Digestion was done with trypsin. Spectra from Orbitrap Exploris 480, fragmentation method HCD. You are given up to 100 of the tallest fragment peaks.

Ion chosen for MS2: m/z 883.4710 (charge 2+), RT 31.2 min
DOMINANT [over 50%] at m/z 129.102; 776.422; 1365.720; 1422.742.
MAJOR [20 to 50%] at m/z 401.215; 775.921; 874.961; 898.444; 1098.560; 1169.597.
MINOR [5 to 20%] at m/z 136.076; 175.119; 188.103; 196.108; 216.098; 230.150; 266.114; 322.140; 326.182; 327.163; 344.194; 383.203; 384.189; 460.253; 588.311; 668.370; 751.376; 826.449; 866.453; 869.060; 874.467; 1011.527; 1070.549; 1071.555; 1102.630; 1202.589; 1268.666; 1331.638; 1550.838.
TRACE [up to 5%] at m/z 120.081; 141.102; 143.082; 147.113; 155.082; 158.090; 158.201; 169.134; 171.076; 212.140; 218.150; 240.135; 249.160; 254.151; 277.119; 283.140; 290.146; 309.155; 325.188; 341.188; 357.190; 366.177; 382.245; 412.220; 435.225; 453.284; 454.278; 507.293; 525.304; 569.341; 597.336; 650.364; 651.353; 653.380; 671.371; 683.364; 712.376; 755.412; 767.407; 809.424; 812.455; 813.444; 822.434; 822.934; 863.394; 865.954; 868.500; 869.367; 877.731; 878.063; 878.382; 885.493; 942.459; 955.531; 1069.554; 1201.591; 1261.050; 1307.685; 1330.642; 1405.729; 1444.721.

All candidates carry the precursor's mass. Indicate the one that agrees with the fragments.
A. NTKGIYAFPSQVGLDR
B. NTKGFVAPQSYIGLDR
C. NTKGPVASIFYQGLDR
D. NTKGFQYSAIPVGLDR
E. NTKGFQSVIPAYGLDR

C, that is, NTKGPVASIFYQGLDR.

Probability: 0.99
Fragment annotation:
ion	m/z
imm. F	120.081
imm. Y	136.076
internal GP	155.082
y1-NH3	158.090
y1	175.119
a2	188.103
internal TK-H2O	212.140
b2	216.098
internal TK	230.150
internal GPV	254.151
y2	290.146
internal GPVA	325.188
b3-H2O	326.182
b3-NH3	327.163
b3	344.194
internal KGPV	382.245
b4-H2O	383.203
b4-NH3	384.189
b4	401.215
y4	460.253
a6	569.341
y5	588.311
b6	597.336
b7-H2O	650.364
b7-NH3	651.353
b7	668.370
y12²⁺	683.364
y6	751.376
b8	755.412
y14-NH3²⁺	767.407
y14²⁺	775.921
y14²⁺ isotope	776.422
y15²⁺	826.449
precursor-H2O²⁺	874.467
precursor-NH3²⁺	874.961
y7	898.444
y8	1011.527
y9	1098.560
y10	1169.597
y11	1268.666
y12	1365.720
y13	1422.742
y14	1550.838
Likely also present: SAYIEMDAAGGMIIGHK, charge 2, m/z 882.43; its peaks: y1 147.113, b3 322.140, b4 435.225, y4 454.278, y11 1069.554